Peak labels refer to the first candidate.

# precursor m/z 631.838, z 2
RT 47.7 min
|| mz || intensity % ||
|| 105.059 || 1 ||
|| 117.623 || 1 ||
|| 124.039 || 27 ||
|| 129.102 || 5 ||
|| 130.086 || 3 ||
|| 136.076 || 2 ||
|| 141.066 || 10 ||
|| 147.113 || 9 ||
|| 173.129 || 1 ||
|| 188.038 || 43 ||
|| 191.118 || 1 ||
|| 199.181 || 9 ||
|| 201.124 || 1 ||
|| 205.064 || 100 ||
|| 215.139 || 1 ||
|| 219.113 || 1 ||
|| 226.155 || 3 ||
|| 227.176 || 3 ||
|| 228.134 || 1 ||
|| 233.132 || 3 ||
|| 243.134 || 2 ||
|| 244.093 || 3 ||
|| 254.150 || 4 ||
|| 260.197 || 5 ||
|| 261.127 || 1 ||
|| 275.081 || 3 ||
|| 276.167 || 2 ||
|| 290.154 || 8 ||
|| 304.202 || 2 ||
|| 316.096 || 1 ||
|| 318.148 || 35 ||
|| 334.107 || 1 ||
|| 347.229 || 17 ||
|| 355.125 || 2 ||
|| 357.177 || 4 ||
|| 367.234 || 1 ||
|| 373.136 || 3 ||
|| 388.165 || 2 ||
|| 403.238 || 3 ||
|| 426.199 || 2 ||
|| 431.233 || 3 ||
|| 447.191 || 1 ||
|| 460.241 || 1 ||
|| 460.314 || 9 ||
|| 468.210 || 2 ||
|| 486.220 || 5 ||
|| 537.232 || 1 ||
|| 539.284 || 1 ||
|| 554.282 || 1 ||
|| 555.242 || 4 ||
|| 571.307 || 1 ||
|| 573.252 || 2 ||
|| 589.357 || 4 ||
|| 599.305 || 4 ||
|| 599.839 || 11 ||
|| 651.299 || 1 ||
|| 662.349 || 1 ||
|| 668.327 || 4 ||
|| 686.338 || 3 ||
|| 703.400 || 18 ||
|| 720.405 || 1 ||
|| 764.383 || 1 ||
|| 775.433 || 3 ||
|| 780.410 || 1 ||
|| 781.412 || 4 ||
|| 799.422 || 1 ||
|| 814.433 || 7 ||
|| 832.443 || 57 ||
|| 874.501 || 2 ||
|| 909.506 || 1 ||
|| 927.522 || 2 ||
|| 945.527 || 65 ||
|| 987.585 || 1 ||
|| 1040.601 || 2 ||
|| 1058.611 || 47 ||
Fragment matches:
* 129.102 = y1-18
* 130.086 = y1-17
* 141.066 = b2-64
* 147.113 = y1
* 173.129 = LS-28 internal
* 199.181 = II-28 internal
* 201.124 = LS internal
* 205.064 = b2
* 215.139 = IE-28 internal
* 227.176 = II internal
* 233.132 = M[+15.9949]I-28 internal
* 243.134 = IE internal
* 244.093 = EN internal
* 254.150 = b3-64
* 260.197 = y2
* 261.127 = M[+15.9949]I internal
* 290.154 = a3
* 318.148 = b3
* 347.229 = y3
* 355.125 = ENE-18 internal
* 357.177 = IEN internal
* 367.234 = b4-64
* 373.136 = ENE internal
* 403.238 = a4
* 431.233 = b4
* 460.314 = y4
* 486.220 = IENE internal
* 589.357 = y5
* 599.839 = prec-64^2
* 703.400 = y6
* 814.433 = y7-18
* 832.443 = y7
* 927.522 = y8-18
* 945.527 = y8
* 1040.601 = y9-18
* 1058.611 = y9
Peptide call: GM[+15.9949]IIENELSLK
Posterior probability: 99%
Could also be: -
Elemental formula: C54H95N13O19S | Monoisotopic mass: 1261.6588 Da | Backbone bonds with an ion: 9 of 10 | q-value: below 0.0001 | Protein: Fumarate reductase flavoprotein subunit (frdA, A0AA86AJI6) | Species: Sulfurospirillum multivorans | Neutral mass: 1261.661 Da | Order taken from the database: G1-M2

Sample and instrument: The study's record names Sulfurospirillum multivorans and Sulfurospirillum cavolei NBRC 109482. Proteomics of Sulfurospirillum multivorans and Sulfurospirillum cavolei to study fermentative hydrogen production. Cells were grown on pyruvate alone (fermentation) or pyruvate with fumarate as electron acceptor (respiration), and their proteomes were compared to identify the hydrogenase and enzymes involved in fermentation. Conditions of this sample: material: cells; extract: crude extract, short SDS gel cleanup. The proteins underwent trypsin digestion. The instrument in this experiment was Orbitrap Fusion; ions were fragmented by HCD.